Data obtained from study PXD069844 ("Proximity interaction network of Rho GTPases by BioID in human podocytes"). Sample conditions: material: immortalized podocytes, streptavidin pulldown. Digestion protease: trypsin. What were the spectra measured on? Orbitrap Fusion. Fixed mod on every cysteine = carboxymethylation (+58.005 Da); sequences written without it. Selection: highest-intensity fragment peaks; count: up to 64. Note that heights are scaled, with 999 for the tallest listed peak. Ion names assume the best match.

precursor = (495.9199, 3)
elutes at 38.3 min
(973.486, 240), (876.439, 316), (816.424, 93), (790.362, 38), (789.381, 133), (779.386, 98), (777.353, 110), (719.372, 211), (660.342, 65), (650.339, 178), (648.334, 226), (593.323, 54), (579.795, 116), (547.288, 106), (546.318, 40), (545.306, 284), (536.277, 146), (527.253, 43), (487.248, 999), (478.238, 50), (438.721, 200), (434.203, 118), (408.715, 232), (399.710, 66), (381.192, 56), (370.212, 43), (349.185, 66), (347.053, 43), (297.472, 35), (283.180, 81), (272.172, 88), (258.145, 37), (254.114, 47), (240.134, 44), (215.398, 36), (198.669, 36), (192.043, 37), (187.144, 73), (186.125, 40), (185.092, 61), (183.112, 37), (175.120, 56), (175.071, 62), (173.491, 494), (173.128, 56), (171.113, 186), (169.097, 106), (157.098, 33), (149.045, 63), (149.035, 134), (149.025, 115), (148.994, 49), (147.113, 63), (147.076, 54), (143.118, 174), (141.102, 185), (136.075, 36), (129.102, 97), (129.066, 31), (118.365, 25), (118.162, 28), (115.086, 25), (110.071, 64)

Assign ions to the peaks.
175.120  y1+ +R
272.172  y2+ +P
593.323  y5+ +PSH
650.339  y6+ +G
779.386  y7+ +E
876.439  y8+ +P
438.721  y8++
973.486  y9+ +P
487.248  y9++
171.113  b2+ +VA
258.145  b3+ +S
381.192  y7-H2O++
478.238  y9-H2O++
240.134  b3-H2O+
143.118  a2+
110.071  H immonium

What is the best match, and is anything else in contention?
VASSPAPPEGPSHPR [near certain]